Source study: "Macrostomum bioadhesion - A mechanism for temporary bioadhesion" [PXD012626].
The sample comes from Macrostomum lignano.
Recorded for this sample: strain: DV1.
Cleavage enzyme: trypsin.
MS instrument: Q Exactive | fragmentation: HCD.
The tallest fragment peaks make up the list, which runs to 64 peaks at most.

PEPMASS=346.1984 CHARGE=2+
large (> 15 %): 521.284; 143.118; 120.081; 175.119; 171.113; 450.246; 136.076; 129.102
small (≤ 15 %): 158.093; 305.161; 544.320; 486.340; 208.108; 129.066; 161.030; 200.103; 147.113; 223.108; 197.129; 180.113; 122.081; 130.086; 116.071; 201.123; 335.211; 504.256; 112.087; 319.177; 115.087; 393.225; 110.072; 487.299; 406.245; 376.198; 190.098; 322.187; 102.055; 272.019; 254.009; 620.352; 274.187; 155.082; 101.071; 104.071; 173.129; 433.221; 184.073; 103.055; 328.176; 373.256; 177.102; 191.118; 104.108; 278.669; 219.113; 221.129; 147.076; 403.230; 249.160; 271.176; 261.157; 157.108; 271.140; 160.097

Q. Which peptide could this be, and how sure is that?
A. AVAGAFR (prob. 99%)

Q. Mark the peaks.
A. 101.071 = AG-CO internal; 112.087 = Imm-R-NH3; 120.081 = Imm-F; 129.066 = AG internal; 143.118 = a2; 157.108 = y1-H2O; 158.093 = y1-NH3; 171.113 = b2; 175.119 = y1; 191.118 = AF-CO internal; 200.103 = AGA internal; 219.113 = AF internal; 305.161 = y2-NH3; 322.187 = y2; 376.198 = y3-NH3; 393.225 = y3; 433.221 = y4-NH3; 450.246 = y4; 504.256 = y5-NH3; 521.284 = y5; 620.352 = y6

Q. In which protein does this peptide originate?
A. Peptidase M16 inactive domain protein (A0A1I8J1B0), residues 406 to 412 (other genes whose proteins hold it: 1).